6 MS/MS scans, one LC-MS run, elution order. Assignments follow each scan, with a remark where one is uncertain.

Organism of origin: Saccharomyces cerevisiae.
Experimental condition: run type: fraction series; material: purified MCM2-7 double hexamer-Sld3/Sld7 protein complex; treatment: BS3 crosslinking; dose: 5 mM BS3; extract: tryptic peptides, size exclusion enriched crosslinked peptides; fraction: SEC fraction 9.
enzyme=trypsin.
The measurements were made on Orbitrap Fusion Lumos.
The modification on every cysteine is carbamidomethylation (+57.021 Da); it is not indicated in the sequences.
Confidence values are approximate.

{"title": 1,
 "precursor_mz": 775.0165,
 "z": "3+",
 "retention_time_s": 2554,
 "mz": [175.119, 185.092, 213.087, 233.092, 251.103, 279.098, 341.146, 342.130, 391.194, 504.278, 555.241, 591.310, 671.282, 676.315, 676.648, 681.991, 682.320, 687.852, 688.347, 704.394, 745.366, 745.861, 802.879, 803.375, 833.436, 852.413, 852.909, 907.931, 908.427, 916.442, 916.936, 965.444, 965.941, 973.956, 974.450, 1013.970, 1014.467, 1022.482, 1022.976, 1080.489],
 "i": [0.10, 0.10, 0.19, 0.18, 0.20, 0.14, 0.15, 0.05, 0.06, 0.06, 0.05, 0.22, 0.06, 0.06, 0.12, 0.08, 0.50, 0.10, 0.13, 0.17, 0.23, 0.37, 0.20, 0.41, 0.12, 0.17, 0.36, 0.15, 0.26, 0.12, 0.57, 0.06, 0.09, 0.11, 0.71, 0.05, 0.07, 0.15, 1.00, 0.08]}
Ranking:
1. YDPDQVDDREQ(deam)QELSLSER (confidence 35%)
2. YDPDQ(deam)VDDREQQELSLSER (confidence 30%)
3. YDPDQVDDREQQ(deam)ELSLSER (confidence 30%)
The peaks do not settle the modification site.
Identified fragments, taking the likeliest candidate: 175.119 is y1 | 185.092 is internal DP-28 | 213.087 is internal DP | 251.103 is a2 | 279.098 is b2 | 341.146 is internal PDQ | 391.194 is y3 | 504.278 is y4 | 555.241 is internal PDQVD | 591.310 is y5 | 682.320 is y17^3 | 688.347 is y11^2 | 704.394 is y6 | 745.861 is y12^2 | 803.375 is y13^2 | 833.436 is y7 | 852.909 is y14^2 | 907.931 is y15-18^2 | 908.427 is y15-17^2 | 916.936 is y15^2 | 965.444 is y16-18^2 | 965.941 is y16-17^2 | 974.450 is y16^2 | 1013.970 is y17-18^2 | 1014.467 is y17-17^2 | 1022.976 is y17^2 | 1080.489 is y18^2

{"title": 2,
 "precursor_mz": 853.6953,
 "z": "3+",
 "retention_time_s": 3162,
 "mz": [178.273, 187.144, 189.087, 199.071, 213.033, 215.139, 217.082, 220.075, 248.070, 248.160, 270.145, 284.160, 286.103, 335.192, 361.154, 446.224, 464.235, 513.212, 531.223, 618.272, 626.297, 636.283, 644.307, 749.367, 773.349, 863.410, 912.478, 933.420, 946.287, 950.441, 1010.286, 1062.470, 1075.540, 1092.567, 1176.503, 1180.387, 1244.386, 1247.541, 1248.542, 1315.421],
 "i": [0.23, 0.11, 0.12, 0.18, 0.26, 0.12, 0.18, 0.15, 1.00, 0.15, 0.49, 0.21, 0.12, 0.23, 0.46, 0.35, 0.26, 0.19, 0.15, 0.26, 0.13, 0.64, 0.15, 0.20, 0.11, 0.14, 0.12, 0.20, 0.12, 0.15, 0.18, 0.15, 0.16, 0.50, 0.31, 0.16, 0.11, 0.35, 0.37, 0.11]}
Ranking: none found

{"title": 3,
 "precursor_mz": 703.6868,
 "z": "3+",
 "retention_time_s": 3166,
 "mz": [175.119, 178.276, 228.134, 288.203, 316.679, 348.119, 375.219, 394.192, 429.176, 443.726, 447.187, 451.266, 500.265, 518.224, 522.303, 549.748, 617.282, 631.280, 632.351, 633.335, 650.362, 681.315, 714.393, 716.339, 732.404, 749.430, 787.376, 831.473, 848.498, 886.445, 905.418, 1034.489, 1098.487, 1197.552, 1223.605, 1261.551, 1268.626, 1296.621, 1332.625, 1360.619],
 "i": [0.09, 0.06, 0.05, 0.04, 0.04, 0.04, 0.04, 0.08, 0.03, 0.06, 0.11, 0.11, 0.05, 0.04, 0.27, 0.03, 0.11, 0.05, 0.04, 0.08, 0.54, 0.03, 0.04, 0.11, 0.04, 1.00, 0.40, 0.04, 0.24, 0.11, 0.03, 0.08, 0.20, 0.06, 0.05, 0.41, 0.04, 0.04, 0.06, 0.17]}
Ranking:
1. RPVM(ox)SEAVN(-nh3)DYVVQAYIR (confidence 70%)
Identified fragments: 175.119 is y1 | 228.134 is internal VQ | 288.203 is y2 | 375.219 is y6^2 | 394.192 is b7^2 | 443.726 is b8^2 | 451.266 is y3 | 500.265 is b4 | 522.303 is y4 | 549.748 is b10^2 | 631.280 is b11^2 | 633.335 is y5-17 | 650.362 is y5 | 716.339 is b6 | 732.404 is y6-17 | 749.430 is y6 | 787.376 is b7 | 831.473 is y7-17 | 848.498 is y7 | 886.445 is b8 | 1034.489 is b10-64 | 1098.487 is b10 | 1197.552 is b11-64 | 1223.605 is y10 | 1261.551 is b11 | 1296.621 is b12-64 | 1332.625 is a12 | 1360.619 is b12

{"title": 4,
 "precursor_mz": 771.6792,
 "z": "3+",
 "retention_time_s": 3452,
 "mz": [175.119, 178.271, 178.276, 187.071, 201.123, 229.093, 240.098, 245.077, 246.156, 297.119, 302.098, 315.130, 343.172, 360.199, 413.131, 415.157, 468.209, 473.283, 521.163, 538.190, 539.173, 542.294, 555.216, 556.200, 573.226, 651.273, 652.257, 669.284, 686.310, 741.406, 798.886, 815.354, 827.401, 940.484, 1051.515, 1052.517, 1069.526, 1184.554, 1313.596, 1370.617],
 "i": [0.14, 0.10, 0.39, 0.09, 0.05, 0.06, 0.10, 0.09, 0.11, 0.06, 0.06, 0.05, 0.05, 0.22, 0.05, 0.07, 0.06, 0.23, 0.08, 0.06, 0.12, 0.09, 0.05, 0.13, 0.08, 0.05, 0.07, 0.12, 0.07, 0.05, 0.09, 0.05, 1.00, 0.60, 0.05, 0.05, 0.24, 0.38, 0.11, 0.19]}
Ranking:
1. NNGESAIEQGEDEIN(-nh3)EQLNAR (confidence 50%)
2. NNGESAIEQGEDEINEQ(-nh3)LNAR (confidence 25%)
The peaks do not settle the modification site.
Identified fragments, taking the likeliest candidate: 175.119 is y1 | 187.071 is internal GE | 229.093 is b2 | 245.077 is internal ED | 246.156 is y2 | 297.119 is internal EQG-18 | 302.098 is internal GED | 315.130 is internal EQG | 343.172 is y3-17 | 360.199 is y3 | 415.157 is b4 | 468.209 is internal IN(-nh3)EQ | 473.283 is y4 | 555.216 is b6-18 | 556.200 is b6-17 | 573.226 is b6 | 669.284 is b7-17 | 686.310 is b7 | 815.354 is b8 | 827.401 is y7 | 940.484 is y8 | 1051.515 is y9-18 | 1052.517 is y9-18 iso1 | 1069.526 is y9 | 1184.554 is y10 | 1313.596 is y11 | 1370.617 is y12

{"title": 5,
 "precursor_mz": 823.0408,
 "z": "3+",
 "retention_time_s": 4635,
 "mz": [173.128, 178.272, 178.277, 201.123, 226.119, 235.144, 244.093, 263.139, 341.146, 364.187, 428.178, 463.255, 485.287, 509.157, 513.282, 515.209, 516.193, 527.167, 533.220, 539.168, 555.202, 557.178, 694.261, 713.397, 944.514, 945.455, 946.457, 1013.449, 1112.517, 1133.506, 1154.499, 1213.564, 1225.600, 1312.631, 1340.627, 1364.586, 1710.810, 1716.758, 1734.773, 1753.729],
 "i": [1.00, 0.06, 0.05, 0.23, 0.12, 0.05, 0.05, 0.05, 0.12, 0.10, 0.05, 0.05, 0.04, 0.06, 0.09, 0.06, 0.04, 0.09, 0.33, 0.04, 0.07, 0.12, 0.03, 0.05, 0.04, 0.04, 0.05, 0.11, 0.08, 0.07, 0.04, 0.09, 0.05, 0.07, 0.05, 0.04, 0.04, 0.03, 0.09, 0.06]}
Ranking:
1. TVYVIHPNCEVLDQLEPQDSS + an aluminium ion in place of three protons (+23.958 Da) (site open) (confidence 40%)
Identified fragments: 173.128 is a2 | 201.123 is b2 | 226.119 is internal PQ | 235.144 is internal VY-28 | 244.093 is internal QD | 263.139 is internal VY | 341.146 is internal PQD | 364.187 is b3 | 428.178 is internal PQDS | 463.255 is b4 | 513.282 is internal YVIH | 515.209 is y5-18 | 516.193 is y5-17 | 533.220 is y5 | 713.397 is b6 | 1213.564 is b10 | 1312.631 is b11

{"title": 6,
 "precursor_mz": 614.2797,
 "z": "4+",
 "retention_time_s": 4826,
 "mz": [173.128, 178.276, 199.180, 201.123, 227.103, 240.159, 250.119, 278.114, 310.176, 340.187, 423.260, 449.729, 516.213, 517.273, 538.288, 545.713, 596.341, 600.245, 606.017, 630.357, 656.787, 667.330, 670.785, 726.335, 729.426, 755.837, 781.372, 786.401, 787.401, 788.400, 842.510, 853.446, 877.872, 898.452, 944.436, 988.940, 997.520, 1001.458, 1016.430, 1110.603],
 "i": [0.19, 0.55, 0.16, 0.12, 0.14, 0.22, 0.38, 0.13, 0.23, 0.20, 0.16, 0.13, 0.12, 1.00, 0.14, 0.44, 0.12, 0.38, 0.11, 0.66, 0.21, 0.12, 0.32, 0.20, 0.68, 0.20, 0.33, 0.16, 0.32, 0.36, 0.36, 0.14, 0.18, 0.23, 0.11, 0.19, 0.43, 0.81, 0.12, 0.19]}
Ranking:
1. NYSLTVNMEHLIGYNEDIYK + a calcium ion in place of two protons (+37.947 Da) (site open) (confidence 90%)
Identified fragments: 250.119 is a2 | 278.114 is b2 | 310.176 is y2 | 423.260 is y3 | 538.288 is y4 | 667.330 is y5 | 670.785 is b11^2 | 726.335 is y18^3 | 755.837 is b13^2 | 781.372 is y6 | 944.436 is y7 | 988.940 is y16^2 | 1001.458 is y8 | 1016.430 is b17^2